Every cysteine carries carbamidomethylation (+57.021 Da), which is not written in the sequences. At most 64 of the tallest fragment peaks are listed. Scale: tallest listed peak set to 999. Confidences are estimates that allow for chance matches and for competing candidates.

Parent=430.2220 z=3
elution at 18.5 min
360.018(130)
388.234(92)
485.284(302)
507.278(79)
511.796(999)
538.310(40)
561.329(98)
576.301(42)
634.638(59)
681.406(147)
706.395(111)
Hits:
1) S[+79.9663]VGQRPVPGVGR [high, 90%]
PTMs: phosphorylation on S1
Formula: C51H90N19O18P
Calculated monoisotopic mass: 1287.6449 Da
Share of listed intensity explained: 83%
Bonds covered: 5 of 11
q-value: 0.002
Source protein: Unconventional myosin-If (MYO1F, O00160)
Neutral mass: 1287.644 Da
Residues whose order the peaks leave open: G3-R5, P6-V7, G9-R12
Fragment matches:
y4	388.23
y5	485.28
y7	681.41
y10 2+	511.80
y11 2+	561.33
b7-H3PO4	706.40

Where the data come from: Species sampled: Homo sapiens. This study builds and validates an enrichment method, Response Marker Enrichment Analysis, for inferring the effects of drugs on cancer cells from proteomics data. In this phosphoproteomics set, three acute myeloid leukaemia cell lines (P31/FUJ, MV4-11, HL-60) were treated with cytarabine for 2, 6 or 24 hours or left as controls, in triplicate, to build compound activity marker signatures. Sample conditions: strain: MV4-11; material: acute myeloid leukaemia cell line cells; health: acute myeloid leukaemia; treatment: cytarabine; dose: 2 µM; time: 2 h; extract: phosphopeptide enrichment (TiO2). Proteolysis: trypsin. Acquired on Q Exactive.